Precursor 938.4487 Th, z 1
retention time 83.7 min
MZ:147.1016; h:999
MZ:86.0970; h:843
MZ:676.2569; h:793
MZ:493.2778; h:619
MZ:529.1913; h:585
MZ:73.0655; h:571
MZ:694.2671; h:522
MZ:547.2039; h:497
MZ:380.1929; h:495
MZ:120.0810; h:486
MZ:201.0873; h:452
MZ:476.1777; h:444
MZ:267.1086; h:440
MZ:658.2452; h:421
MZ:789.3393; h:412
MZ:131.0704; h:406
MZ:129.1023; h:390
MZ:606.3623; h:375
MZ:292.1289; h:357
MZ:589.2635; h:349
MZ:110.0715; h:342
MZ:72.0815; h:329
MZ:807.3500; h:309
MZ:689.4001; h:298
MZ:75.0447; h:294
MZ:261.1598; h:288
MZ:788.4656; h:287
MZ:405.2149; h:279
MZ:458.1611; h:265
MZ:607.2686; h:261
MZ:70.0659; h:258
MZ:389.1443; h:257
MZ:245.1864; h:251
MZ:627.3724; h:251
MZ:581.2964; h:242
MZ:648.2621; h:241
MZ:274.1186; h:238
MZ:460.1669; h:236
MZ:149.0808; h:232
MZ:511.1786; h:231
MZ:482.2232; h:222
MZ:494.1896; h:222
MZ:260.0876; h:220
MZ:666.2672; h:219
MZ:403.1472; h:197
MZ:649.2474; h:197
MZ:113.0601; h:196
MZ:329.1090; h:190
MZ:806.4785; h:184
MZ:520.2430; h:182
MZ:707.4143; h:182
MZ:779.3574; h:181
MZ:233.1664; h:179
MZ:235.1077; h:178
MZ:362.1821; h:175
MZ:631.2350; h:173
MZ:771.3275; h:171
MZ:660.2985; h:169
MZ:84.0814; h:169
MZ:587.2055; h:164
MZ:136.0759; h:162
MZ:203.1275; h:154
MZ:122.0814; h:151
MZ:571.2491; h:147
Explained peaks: 245.1864 [y2 +LL], 201.0873 [b2 +AE], 403.1472 [b4 +SD], 460.1669 [b5 +G], 547.2039 [b6 +S], 694.2671 [b7 +F], 807.3500 [b8 +L], 529.1913 [b6-H2O], 676.2569 [b7-H2O], 789.3393 [b8-H2O], 779.3574 [a8], 260.0876 [internal-SDG], 274.1186 [internal-GSF-H2O], 292.1289 [internal-GSF], 405.2149 [internal-GSFL], 86.0970 [immonium L/I], 120.0810 [immonium F]
Best hit: AESDGSFLL
Assignment confidence: very strong, 99%
Elemental formula: C41H63N9O16
Calculated mass: 937.4393 Da
Precursor mass error: +2.3 ppm
Share of listed intensity explained: 34%
Cleavages seen: 6 of 8
From protein: Mitochondrial inner membrane m-AAA protease component AFG3L2 (AFG3L2, Q9Y4W6)
Residues: 247-255
Protein's organism: Homo sapiens
Observed mass: 937.441 Da

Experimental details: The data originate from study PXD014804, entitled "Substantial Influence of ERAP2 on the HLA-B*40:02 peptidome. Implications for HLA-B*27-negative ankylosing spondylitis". Sample species: Homo sapiens. Conditions of this sample: strain: HMy2.C1R transfected with HLA-B*40:02; material: B lymphoblastoid cells; extract: HLA class I-bound peptides (W6/32 immunoaffinity, acid elution). No protease digestion was performed before the peptides were measured. Precursors were fragmented using HCD; instrument: Q Exactive.